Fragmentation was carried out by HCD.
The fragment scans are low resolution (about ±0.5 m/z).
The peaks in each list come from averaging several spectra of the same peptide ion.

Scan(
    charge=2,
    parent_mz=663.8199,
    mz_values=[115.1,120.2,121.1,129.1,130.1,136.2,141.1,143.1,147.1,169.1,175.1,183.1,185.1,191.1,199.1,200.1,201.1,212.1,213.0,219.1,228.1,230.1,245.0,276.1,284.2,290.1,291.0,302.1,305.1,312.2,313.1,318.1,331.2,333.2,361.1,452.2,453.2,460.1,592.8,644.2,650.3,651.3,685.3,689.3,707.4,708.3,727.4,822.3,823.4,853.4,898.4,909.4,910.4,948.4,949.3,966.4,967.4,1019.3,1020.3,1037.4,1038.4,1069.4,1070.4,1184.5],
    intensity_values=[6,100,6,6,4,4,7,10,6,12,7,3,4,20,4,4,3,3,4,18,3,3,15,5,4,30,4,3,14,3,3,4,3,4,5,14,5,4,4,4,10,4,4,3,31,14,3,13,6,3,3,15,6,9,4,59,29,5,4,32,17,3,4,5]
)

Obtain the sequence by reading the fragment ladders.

The precursor has m/z 663.8199 and charge 2+, which gives a neutral mass of 1325.625 Da.

Reading from the C-terminal end, the y series starts at water plus a proton (19.018):
y1 147.1: +128.1 = K/Q
y3 305.1: +158.0 = a gap that fits A + S, or G + T (order open)
y4 452.2: +147.1 = F
y6 650.3: +198.1 = a gap that fits P + T, or V + V (order open)
y7 707.4: +57.1 = G
y8 822.3: +114.9 = D
y9 909.4: +87.1 = S
y10 966.4: +57.0 = G
y11 1037.4: +71.0 = A
y12 1184.5: +147.1 = F
Going from the last y ion to the whole peptide (MH+): 142.1 = a mass that would fit A + A

b series (read from the N-terminus; start 1.007, a proton):
b2 143.1: +142.1 = a mass that would fit A + A
b3 290.1: +147.0 = F
b4 361.1: +71.0 = A

Result: <142.1>FAGSDG<198.1>F<158.0>(K/Q), incomplete where a mass is shown.

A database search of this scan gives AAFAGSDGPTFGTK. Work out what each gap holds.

142.1 Da is AA, whose residues add up to 142.074.
198.1 Da is PT, whose residues add up to 198.100.
158.0 Da is GT, whose residues add up to 158.069.
Calculated mass 1325.625 Da; observed 1325.625 Da.

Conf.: 99%
Ions assigned: 120.2 imm(F), 966.4 y10, 1037.4 y11, 707.4 y7, 290.1 b3, 967.4 y10 iso1, 1038.4 y11 iso1, 909.4 y9, 708.3 y7 iso1, 452.2 y4, 305.1 y3, 822.3 y8, 143.1 b2, 650.3 y6, 948.4 y10-H2O, 115.1 a2, 910.4 y9 iso1, 129.1 y1-H2O, 147.1 y1, 823.4 y8 iso1, 1184.5 y12, 453.2 y4 iso1, 361.1 b4, 651.3 y6 iso1, 592.8 y12 2+, 333.2 a4, 230.1 y2-H2O, 689.3 y7-H2O